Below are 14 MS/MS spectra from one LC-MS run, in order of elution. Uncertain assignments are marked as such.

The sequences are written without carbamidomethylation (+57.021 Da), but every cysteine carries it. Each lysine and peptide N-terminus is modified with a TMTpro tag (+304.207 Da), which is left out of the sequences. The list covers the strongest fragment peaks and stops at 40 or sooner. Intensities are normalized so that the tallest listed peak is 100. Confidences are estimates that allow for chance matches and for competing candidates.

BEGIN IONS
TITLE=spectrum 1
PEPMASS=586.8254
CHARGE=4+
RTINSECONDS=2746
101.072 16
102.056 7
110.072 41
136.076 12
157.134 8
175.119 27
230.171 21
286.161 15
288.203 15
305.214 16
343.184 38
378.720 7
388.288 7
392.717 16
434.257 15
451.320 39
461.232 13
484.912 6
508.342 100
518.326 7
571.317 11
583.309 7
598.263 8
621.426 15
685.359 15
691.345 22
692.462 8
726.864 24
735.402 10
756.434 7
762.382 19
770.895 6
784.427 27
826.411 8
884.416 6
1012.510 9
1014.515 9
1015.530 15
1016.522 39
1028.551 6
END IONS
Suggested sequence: EHNVPFHTDAAQAIGK isolated at M+1, 99%
Observed mass: 2343.272 Da (M+1 peak)
Interpreted peaks: {"y2": 508.342, "imm H": 110.072, "y1": 451.320, "b3++": 343.184, "b4": 784.427, "b10++": 726.864, "b9++": 691.345, "b11++": 762.382, "tag ion": 305.214, "b4++": 392.717, "imm Q": 101.072, "y3": 621.426, "b3": 685.359, "b1": 434.257, "b2++": 286.161, "b9+++": 461.232, "b2": 571.317, "internal PFHTD": 598.263, "b12++": 826.411, "y4": 692.462, "imm E": 102.056, "b7++": 583.309, "a4": 756.434, "b6": 1028.551, "b10+++": 484.912}

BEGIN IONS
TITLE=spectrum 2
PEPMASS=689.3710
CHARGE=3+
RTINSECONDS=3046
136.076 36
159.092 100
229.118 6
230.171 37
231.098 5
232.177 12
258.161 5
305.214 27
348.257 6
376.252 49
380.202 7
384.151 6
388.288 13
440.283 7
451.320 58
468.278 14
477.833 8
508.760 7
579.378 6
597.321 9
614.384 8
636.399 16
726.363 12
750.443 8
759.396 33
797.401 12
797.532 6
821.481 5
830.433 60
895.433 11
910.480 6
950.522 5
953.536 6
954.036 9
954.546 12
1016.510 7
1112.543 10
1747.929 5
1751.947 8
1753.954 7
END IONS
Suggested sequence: APNGDAWVEANGQK isolated at M+1, 99%
Observed mass: 2065.091 Da (M+1 peak)
Interpreted peaks: {"imm W": 159.092, "b6": 830.433, "y1": 451.320, "b1": 376.252, "b5": 759.396, "tag ion": 305.214, "y3": 636.399, "y4": 750.443, "b7": 1016.510, "internal PNGD": 384.151, "y2": 579.378, "a1": 348.257, "internal VE": 229.118, "y5": 821.481, "y6": 950.522}

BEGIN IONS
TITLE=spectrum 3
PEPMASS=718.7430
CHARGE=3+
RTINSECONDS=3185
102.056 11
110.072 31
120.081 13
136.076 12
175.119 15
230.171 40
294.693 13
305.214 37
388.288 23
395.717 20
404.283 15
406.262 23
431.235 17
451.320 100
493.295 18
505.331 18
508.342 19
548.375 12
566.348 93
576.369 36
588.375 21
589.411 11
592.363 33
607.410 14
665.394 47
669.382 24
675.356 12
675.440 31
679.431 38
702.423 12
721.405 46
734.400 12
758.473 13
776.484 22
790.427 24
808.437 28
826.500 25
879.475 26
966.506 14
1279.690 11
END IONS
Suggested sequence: TVAVTVN[Deamidated]GEIYNHK, 65% / TVAVTVNGEIYNHK isolated at M+1, 20%
Observed mass: 2153.207 Da
Interpreted peaks for the leading candidate: {"y1": 451.320, "tag ion": 305.214, "b3": 576.369, "imm H": 110.072, "b4": 675.440, "b1": 406.262, "b5": 776.484, "y2": 588.375, "b2": 505.331, "y2++": 294.693, "b5-H2O": 758.473, "imm Y": 136.076, "y3": 702.423, "a3": 548.375, "imm E": 102.056}

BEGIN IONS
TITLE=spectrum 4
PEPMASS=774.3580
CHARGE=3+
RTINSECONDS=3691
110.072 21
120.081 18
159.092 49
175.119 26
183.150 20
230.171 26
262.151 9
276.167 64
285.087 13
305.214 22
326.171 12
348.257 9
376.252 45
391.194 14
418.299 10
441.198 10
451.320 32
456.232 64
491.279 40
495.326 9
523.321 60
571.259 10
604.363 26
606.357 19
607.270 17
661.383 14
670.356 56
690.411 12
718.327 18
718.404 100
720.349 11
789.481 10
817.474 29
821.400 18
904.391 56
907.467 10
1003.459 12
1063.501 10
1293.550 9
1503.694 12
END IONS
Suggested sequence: AFM[Oxidation]WDSGSNVGEFDGHSR isolated at M+2, 98%
Observed mass: 2320.052 Da (M+2 peak)
Interpreted peaks: {"y4": 456.232, "b2": 523.321, "b3": 670.356, "y8": 904.391, "imm W": 159.092, "b1": 376.252, "y1": 175.119, "tag ion": 305.214, "imm H": 110.072, "b3-CH4SO": 606.357, "y6": 718.327, "imm F": 120.081, "y9": 1003.459, "b5-CH4SO": 907.467, "y5": 571.259, "y2": 262.151, "a1": 348.257, "a2": 495.326}

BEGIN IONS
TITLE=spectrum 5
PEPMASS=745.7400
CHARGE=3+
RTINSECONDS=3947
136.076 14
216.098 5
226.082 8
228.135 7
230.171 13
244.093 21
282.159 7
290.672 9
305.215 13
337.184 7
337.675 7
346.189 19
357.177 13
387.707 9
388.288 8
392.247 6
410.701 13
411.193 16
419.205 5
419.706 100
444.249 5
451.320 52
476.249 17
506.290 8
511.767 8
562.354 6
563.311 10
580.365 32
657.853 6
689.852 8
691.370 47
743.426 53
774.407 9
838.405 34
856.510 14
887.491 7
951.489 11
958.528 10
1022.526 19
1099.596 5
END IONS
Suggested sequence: SNGQM[Oxidation]LAINEIYEK isolated at M+1, 99%
Observed mass: 2234.198 Da (M+1 peak)
Interpreted peaks: {"y3": 743.426, "y1": 451.320, "b4": 691.370, "b5": 838.405, "y2": 580.365, "internal NE": 244.093, "b7": 1022.526, "imm Y": 136.076, "y4": 856.510, "internal INE": 357.177, "tag ion": 305.215, "b6": 951.489, "b3": 563.311, "b7-CH4SO": 958.528, "b5-CH4SO": 774.407, "b2": 506.290, "internal NE-H2O": 226.082, "internal IN": 228.135, "b6-CH4SO": 887.491, "y2-H2O": 562.354, "b1": 392.247, "y6": 1099.596, "internal NE-CO": 216.098}

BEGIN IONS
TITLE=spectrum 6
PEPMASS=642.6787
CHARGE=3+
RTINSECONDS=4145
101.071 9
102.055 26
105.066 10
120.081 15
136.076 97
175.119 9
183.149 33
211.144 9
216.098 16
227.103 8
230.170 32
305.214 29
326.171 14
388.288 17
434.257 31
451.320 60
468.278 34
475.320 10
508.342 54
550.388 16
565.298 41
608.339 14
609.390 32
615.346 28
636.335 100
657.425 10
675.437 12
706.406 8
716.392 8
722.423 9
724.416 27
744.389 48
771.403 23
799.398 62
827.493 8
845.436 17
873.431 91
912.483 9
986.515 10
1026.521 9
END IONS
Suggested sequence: YFEEISQDTGK isolated at M+1, 99%
Observed mass: 1925.014 Da (M+1 peak)
Interpreted peaks: {"p-H2O+++": 636.335, "imm Y": 136.076, "b4": 873.431, "y1": 451.320, "y2": 508.342, "b3": 744.389, "b1": 468.278, "y3": 609.390, "tag ion": 305.214, "b2": 615.346, "y4": 724.416, "imm E": 102.055, "a4": 845.436, "internal SQ": 216.098, "imm F": 120.081, "b5": 986.515, "imm Q": 101.071, "a3": 716.392, "y4-H2O": 706.406}

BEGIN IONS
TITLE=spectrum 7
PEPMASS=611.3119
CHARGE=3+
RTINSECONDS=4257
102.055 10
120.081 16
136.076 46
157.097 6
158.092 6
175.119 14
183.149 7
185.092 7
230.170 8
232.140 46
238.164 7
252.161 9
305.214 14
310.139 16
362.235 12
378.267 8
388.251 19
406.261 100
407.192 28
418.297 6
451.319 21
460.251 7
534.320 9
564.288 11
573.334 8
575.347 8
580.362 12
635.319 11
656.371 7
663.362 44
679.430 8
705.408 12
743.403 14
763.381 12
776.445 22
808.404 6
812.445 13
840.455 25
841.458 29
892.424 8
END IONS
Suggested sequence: GATELYEQAANGFR isolated at M+1, 90%
Observed mass: 1830.914 Da (M+1 peak)
Interpreted peaks: {"imm Y": 136.076, "b4": 663.362, "b5": 776.445, "imm F": 120.081, "tag ion": 305.214, "y1": 175.119, "b1": 362.235, "y7": 763.381, "y6": 635.319, "y5": 564.288, "imm E": 102.055, "b3": 534.320, "y8": 892.424, "y1-NH3": 158.092}

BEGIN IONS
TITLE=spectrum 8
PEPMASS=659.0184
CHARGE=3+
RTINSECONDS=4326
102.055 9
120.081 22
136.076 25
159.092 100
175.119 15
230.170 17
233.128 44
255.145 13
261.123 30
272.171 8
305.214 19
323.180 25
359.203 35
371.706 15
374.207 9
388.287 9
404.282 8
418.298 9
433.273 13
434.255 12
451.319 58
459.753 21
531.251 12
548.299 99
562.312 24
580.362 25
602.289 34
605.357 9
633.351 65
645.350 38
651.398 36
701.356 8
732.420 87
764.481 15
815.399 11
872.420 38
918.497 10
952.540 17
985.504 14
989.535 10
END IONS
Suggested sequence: EQAVWALGNVAGDSPR isolated at M+1, 99%
Observed mass: 1974.033 Da (M+1 peak)
Interpreted peaks: {"imm W": 159.092, "b4": 732.420, "b3": 633.351, "y9": 872.420, "y3": 359.203, "y6": 602.289, "b2": 562.312, "tag ion": 305.214, "y1": 175.119, "y10": 985.504, "y2-NH3": 255.145, "y5": 531.251, "b1": 434.255, "y8": 815.399, "b6": 989.535, "b5": 918.497, "a3": 605.357, "imm E": 102.055, "y7": 701.356, "y2": 272.171}

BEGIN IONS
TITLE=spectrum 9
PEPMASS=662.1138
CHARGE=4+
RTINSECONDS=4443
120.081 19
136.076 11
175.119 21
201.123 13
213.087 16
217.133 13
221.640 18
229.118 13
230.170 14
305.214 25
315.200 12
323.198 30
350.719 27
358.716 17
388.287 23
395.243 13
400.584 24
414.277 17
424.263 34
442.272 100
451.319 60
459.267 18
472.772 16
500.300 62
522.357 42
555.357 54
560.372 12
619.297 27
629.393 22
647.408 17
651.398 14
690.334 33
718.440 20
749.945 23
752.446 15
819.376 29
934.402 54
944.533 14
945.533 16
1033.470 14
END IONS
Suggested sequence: HLPDKAIDLVDEACANVR isolated at M+1, 99%
Observed mass: 2644.426 Da (M+1 peak)
Interpreted peaks: {"b1": 442.272, "b8+++": 500.300, "y8": 934.402, "b2": 555.357, "b6+++": 424.263, "y6": 690.334, "y7": 819.376, "y5": 619.297, "tag ion": 305.214, "b5+++": 400.584, "b8++": 749.945, "y1": 175.119, "b1++": 221.640, "y4": 459.267, "a1": 414.277, "internal PD": 213.087, "internal PDKAID isotope": 945.533, "internal PDKAID": 944.533, "y9": 1033.470, "internal ID": 229.118, "internal ID-CO": 201.123}

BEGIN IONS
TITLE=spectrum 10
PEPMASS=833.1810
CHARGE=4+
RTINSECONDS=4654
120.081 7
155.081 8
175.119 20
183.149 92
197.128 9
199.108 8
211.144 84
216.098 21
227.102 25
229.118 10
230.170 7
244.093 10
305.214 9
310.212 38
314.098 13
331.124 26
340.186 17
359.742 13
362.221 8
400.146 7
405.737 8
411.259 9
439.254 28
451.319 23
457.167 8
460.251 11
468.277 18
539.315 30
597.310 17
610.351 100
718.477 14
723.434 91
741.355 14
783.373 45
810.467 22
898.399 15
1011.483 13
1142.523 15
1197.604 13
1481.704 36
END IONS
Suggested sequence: YAAISQDSGLVPIVEPEIMLDGEHGIDR isolated at M+1, 99%
Observed mass: 3328.695 Da (M+1 peak)
Interpreted peaks: {"b3": 610.351, "internal PI-CO": 183.149, "b4": 723.434, "internal PI": 211.144, "y7": 783.373, "internal LVP": 310.212, "y13": 1481.704, "b2": 539.315, "internal PIVE": 439.254, "internal SQD": 331.124, "internal EP": 227.102, "b5": 810.467, "internal SQ": 216.098, "y1": 175.119, "b1": 468.277, "y5": 597.310, "internal PEI": 340.186, "y10": 1142.523, "y8": 898.399, "y13++": 741.355, "y9": 1011.483, "b9": 1197.604, "y4": 460.251, "internal VE": 229.118, "internal QD": 244.093, "tag ion": 305.214, "internal VP": 197.128, "internal EP-CO": 199.108}

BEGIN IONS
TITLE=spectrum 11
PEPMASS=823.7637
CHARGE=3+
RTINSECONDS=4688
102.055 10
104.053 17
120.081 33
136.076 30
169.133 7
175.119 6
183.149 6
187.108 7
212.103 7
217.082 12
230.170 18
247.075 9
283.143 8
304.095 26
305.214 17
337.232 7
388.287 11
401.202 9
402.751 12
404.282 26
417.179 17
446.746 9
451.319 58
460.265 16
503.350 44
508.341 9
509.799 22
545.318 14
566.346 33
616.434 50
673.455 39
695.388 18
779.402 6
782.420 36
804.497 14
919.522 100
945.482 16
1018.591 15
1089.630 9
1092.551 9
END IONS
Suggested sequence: VVIGMDVAASEFYSEDK isolated at M+1, 99%
Observed mass: 2468.269 Da (M+1 peak)
Interpreted peaks: {"b6": 919.522, "y1": 451.319, "b3": 616.434, "b2": 503.350, "b4": 673.455, "y4": 782.420, "y2": 566.346, "imm F": 120.081, "imm Y": 136.076, "internal GMD": 304.095, "b1": 404.282, "y3": 695.388, "internal IGMD": 417.179, "imm M": 104.053, "tag ion": 305.214, "y5": 945.482, "b7": 1018.591, "b5": 804.497, "internal SE": 217.082, "imm E": 102.055, "b8": 1089.630, "internal MD": 247.075, "y6": 1092.551}

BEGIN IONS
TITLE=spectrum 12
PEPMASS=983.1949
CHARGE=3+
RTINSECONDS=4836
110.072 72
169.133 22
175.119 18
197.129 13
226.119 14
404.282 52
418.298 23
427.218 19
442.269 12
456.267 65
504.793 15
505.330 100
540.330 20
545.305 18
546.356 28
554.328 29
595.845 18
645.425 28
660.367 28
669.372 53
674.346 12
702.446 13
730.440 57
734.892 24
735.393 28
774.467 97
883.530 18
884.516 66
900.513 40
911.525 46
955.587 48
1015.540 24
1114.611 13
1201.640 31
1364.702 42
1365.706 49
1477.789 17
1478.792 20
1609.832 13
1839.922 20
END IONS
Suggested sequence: IQVEHPVTEMIYSVDLIEEQIR isolated at M+2, 99%
Observed mass: 2946.563 Da (M+2 peak)
Interpreted peaks: {"b4": 774.467, "imm H": 110.072, "b5++": 456.267, "b9++": 669.372, "y11 isotope": 1365.706, "b5": 911.525, "y11": 1364.702, "y7": 900.513, "y10": 1201.640, "b7++": 554.328, "b3": 645.425, "b2": 546.356, "b10++ isotope": 735.393, "b9-H2O++": 660.367, "b10++": 734.892, "y8": 1015.540, "b1": 418.298, "internal PV-CO": 169.133, "y12 isotope": 1478.792, "internal PVTE": 427.218, "y4": 545.305, "y1": 175.119, "a5": 883.530, "b8-H2O++": 595.845, "y12": 1477.789, "b6++": 504.793, "internal PV": 197.129, "y9": 1114.611, "y5": 674.346}

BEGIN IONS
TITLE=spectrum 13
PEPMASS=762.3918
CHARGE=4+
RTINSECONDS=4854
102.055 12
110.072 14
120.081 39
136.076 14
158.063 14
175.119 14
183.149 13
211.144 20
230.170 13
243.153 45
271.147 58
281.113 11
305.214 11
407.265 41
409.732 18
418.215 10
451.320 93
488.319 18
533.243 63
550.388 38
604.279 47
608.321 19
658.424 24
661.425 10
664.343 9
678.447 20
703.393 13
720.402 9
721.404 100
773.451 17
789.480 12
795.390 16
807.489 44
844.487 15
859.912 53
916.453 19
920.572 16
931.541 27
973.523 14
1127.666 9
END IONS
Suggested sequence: IENEEGLTHFDEILQ[Deamidated]EADGIILSR, 55% / IENEEGLTHFDEILQEADGIILSR isolated at M+1, 35%
Observed mass: 3045.538 Da
Interpreted peaks for the leading candidate: {"b12++": 859.912, "imm F": 120.081, "y6": 658.424, "b13++": 916.453, "y4": 488.319, "y7": 773.451, "b11++": 795.390, "y8": 844.487, "y9": 973.523, "y1": 175.119, "imm H": 110.072, "imm E": 102.055, "tag ion": 305.214, "b9++": 664.343}

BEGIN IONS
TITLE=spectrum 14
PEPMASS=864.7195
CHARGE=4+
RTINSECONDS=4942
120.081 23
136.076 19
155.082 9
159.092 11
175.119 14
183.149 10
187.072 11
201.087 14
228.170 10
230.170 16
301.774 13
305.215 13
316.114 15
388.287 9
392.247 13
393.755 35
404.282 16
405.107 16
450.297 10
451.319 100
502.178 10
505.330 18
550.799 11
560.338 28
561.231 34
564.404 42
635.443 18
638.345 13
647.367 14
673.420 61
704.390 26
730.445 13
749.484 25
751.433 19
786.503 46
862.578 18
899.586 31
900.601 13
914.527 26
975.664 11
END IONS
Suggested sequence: SPAILLCDEATSALDSTTEAEILNALK isolated at M+1, 90%
Observed mass: 3454.849 Da (M+1 peak)
Interpreted peaks: {"y1": 451.319, "b4": 673.420, "b5": 786.503, "y2": 564.404, "b6": 899.586, "b3": 560.338, "y4": 749.484, "y3": 635.443, "y5": 862.578, "internal CDE": 405.107, "internal DEA": 316.114, "internal EA": 201.087, "b1": 392.247, "tag ion": 305.215, "y6": 975.664}

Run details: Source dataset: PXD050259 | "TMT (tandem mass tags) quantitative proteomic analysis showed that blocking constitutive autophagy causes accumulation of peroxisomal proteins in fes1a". The sample was obtained from Arabidopsis thaliana. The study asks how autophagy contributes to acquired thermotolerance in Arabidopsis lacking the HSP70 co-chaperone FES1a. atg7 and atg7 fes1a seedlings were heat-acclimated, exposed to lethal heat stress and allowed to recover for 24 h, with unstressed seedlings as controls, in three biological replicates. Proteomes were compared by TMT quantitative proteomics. Sample conditions: material: seedlings; medium: MS solid medium. Peptides were generated by digestion with trypsin. Data were collected with HCD fragmentation on Q Exactive HF.